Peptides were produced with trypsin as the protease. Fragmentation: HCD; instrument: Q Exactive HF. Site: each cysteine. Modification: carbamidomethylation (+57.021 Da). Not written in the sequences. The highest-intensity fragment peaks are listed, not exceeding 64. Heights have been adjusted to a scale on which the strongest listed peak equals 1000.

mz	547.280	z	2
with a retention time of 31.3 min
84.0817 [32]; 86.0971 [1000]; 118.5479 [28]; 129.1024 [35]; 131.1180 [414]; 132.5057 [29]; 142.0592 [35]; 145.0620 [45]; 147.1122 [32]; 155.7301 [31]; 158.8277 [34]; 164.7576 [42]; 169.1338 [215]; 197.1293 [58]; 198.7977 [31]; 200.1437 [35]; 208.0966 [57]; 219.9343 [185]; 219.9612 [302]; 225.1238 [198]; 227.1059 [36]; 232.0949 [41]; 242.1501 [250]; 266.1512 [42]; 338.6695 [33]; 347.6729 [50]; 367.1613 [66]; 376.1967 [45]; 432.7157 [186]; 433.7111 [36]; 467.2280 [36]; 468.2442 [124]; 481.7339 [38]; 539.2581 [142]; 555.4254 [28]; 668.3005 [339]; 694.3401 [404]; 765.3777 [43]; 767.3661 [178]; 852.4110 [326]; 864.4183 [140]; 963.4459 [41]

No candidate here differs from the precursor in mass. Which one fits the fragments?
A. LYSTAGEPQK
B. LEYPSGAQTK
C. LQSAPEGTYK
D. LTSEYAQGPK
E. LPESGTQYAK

It's C: LQSAPEGTYK.

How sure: 99%
Fragment annotation: 84.0817: imm. K-NH3; 86.0971: imm. L/I; 129.1024: y1-H2O; 147.1122: y1; 225.1238: b2-NH3; 242.1501: b2; 338.6695: y6-H2O++; 347.6729: y6++; 468.2442: y4; 481.7339: y9-H2O++; 694.3401: y6; 765.3777: y7; 852.4110: y8; 963.4459: y9-NH3